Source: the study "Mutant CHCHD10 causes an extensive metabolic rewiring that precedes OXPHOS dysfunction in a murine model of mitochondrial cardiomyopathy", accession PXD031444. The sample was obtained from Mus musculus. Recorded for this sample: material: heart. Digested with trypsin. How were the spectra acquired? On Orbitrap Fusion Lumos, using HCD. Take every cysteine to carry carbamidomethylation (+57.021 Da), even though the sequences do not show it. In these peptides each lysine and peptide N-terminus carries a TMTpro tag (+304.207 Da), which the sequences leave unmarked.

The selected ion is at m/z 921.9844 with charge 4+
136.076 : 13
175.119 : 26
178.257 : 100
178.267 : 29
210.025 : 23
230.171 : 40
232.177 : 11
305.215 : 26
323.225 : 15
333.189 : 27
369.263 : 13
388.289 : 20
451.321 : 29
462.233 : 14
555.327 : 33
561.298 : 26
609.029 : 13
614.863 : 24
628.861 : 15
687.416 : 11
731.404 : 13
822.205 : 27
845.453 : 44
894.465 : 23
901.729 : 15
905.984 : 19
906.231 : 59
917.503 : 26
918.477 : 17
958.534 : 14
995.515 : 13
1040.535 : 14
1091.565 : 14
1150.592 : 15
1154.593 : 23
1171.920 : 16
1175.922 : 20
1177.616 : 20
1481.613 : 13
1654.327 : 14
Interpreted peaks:
| m/z | ion |
|---|---|
| 175.119 | y1 |
| 305.215 | intact tag |
| 333.189 | y3 |
| 369.263 | b1++ |
| 462.233 | y4 |
| 555.327 | b4++ |
| 561.298 | y5 |
| 628.861 | b5++ |
| 731.404 | y7 |
| 845.453 | y8 |
| 905.984 | precursor-CH4SO++++ |
| 906.231 | precursor-CH4SO++++ isotope |
| 917.503 | y14++ |
| 958.534 | y9 |
| 1040.535 | y16++ |
Candidate peptides: {"KQEDFM(+15.99)TTMDANEEKINAVVETGR": "leaning", "KQEDFMTTM(+15.99)DANEEKINAVVETGR": "doubtful"}
The site of the modification is ambiguous.
Observed mass: 3683.908 Da